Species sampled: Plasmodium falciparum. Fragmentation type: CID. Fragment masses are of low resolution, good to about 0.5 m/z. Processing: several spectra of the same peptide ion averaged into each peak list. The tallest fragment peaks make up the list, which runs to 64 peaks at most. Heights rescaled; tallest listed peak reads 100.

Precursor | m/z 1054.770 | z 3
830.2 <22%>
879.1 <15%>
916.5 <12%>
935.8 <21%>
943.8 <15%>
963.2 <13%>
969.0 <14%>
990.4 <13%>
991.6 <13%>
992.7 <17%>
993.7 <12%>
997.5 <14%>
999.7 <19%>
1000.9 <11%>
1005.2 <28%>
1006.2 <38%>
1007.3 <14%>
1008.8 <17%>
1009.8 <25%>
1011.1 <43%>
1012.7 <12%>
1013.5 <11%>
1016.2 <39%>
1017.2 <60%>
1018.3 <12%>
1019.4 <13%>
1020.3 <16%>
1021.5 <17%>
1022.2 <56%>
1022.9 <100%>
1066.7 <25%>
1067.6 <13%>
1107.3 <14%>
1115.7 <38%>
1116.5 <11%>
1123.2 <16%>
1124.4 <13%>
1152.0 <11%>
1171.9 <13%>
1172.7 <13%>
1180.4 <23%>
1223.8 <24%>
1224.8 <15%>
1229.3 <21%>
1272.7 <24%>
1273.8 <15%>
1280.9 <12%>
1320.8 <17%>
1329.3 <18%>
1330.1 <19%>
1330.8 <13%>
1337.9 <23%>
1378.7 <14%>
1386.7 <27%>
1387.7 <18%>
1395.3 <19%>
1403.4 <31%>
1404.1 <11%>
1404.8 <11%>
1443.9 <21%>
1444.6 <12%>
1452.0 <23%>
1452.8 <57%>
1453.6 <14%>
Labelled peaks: 1017.2 b17-H2O++, 1022.2 p-H3PO4+++, 1011.1 y25+++, 1115.7 y18++, 1386.7 y23++, 1272.7 y21++, 1452.0 b24++ or y24++, 1229.3 y20++, 992.7 y16++, 879.1 y14++
Top hit: MQMNNSNIDMNLSNIS[Phospho]YNHDELENNK
Estimated confidence: 50%
Not ruled out: MQMNNSNIDMNLS[Phospho]NISYNHDELENNK (45%)
These differ only in where the modification sits.